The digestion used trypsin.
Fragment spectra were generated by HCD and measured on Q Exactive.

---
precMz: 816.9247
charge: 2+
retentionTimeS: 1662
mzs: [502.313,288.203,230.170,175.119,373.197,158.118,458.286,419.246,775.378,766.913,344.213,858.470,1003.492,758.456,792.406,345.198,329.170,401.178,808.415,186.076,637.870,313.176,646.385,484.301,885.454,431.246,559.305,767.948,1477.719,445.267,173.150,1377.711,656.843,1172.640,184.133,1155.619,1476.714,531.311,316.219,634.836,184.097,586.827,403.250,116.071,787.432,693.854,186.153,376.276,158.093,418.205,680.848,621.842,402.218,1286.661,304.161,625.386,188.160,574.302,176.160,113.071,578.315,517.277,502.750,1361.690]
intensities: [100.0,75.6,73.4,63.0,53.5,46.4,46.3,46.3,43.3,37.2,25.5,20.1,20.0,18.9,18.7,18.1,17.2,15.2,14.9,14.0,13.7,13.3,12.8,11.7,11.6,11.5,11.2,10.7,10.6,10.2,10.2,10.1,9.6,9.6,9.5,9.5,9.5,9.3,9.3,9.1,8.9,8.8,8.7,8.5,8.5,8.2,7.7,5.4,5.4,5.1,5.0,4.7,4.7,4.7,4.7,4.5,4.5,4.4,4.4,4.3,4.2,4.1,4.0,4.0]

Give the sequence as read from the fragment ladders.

The precursor m/z of 816.9247 at charge 2+ translates to a neutral mass of 1631.835 Da.

Beginning at water plus a proton (19.018), read the y ions from the C-terminus:
y1 175.119: +156.101 = R
y2 304.161: +129.042 = E
y3 418.205: +114.044 = N
y4 517.277: +99.072 = V
y ion 858.470: +341.193 = a gap, not read here
Subtracting the last y ion from MH+: 774.37 = a gap, not read here

Reading the b ions from the N-terminus, with a proton (1.007) as the start:
b1 344.213: +343.206 = N with the terminal +229.16
b2 431.246: +87.033 = S
b3 559.305: +128.059 = Q
b5 775.378: +216.073 = perhaps D + T, or E + S (order unknown)
b ion 1003.492: +228.114 = perhaps D + L/I, or E + V (order unknown)

From b 1003.492, y 517.277 and the neutral mass: 113.08 = L/I

Result: [+229.1629]-NSQ{216.073}{228.114}LVNER, incomplete where a mass is shown. L = Leu or Ile.

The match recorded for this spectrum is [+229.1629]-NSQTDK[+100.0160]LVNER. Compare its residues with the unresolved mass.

216.073: TD, 216.075 by calculation
228.114: K[+100.0160], 228.111 by calculation
Total: 1631.832 Da calculated, 1631.835 Da from the precursor.

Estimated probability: 90%
Fragment matches:
158.09 → y1-17
175.12 → y1
230.17 → tag ion
304.16 → y2
316.22 → a1
344.21 → b1
401.18 → y3-17
403.25 → a2
418.21 → y3
431.25 → b2
517.28 → y4
531.31 → a3
559.31 → b3
775.38 → b5
808.42 → parent-17^2
858.47 → y6
1003.49 → b6